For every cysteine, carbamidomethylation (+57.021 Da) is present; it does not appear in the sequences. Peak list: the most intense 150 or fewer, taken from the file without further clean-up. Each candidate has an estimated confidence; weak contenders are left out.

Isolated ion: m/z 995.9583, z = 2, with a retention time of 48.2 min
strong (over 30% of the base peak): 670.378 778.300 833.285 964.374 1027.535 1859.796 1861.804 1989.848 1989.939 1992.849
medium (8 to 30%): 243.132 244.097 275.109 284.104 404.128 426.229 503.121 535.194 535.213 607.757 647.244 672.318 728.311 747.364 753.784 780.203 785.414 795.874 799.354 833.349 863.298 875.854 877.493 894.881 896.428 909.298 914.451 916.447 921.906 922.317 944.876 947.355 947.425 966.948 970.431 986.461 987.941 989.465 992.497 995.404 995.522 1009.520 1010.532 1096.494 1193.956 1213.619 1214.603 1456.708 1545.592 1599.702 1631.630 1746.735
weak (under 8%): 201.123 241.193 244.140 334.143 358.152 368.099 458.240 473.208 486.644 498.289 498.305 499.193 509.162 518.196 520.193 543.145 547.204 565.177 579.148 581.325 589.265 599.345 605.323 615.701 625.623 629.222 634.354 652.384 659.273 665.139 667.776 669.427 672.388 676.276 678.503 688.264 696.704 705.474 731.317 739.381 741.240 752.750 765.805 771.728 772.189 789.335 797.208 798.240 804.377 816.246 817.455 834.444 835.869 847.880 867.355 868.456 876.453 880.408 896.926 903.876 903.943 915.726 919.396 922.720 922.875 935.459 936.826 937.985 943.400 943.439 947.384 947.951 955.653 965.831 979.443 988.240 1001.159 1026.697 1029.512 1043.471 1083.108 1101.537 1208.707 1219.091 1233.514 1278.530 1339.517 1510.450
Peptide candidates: {"LLSPSTADEIWNECNEL": "90%"}
PTMs: only the fixed ones
Theoretical neutral mass: 1989.8990 Da
Explained intensity: 31%
Cleavages seen: 9 of 16
Organism: Escherichia coli
Annotated peaks: 1027.535 -> b10; 964.374 -> y7; 1859.796 -> b16; 778.300 -> y6; 670.378 -> b7; 914.451 -> b9; 535.213 -> y4; 404.128 -> internal-NEC; 1599.702 -> b14-NH3; 896.428 -> b9-H2O; 1456.708 -> b13; 1213.619 -> b11; 1746.735 -> y15-H2O; 243.132 -> y2-H2O; 1009.520 -> b10-H2O; 647.244 -> y5-NH3; 947.355 -> y7-NH3; 1010.532 -> b10-H2O isotope; 785.414 -> b8; 498.289 -> b5; 518.196 -> y4-NH3; 581.325 -> b6-H2O; 599.345 -> b6

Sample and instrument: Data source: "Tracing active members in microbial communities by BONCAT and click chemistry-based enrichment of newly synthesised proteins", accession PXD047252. The study's record names Saccharomyces cerevisiae and Escherichia coli str. K-12 substr. W3110. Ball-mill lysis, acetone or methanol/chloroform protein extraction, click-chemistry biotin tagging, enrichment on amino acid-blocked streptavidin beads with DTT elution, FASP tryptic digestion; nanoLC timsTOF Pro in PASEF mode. Proteins were cut into peptides with trypsin. The spectra were recorded on Bruker Daltonics timsTOF series.